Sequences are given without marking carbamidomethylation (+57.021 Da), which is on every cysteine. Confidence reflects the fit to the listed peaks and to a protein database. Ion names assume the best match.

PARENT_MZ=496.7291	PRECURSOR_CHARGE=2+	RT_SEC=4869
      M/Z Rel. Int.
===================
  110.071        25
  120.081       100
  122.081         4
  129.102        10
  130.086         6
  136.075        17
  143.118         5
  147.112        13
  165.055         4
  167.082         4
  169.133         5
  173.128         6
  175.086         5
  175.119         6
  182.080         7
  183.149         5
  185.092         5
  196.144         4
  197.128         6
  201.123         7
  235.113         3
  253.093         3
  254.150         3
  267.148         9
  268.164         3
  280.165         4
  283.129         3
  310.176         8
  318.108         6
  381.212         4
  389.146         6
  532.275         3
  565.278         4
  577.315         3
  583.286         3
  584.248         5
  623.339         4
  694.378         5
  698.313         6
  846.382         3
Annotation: 147.11 (y1 +K) | 310.18 (y2 +Y) | 381.21 (y3 +A) | 583.29 (y4 +W[Oxidation]) | 698.31 (y5 +D) | 129.10 (y1-H2O) | 130.09 (y1-NH3) | 565.28 (y4-H2O) | 267.15 (a2) | 318.11 (internal-DW[Oxidation]) | 389.15 (internal-DW[Oxidation]A) | 120.08 (immonium F) | 136.08 (immonium Y)
Top candidate: FFDW[Oxidation]AYK
Confidence: 75%

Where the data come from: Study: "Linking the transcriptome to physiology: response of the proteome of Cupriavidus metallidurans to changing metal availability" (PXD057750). The specimen is from Cupriavidus metallidurans CH34. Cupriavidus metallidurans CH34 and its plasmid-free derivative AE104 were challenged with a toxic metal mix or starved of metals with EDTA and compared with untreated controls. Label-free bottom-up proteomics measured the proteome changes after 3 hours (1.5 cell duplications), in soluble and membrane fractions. Proteolysis: trypsin. Setup: Orbitrap Exploris 480, HCD.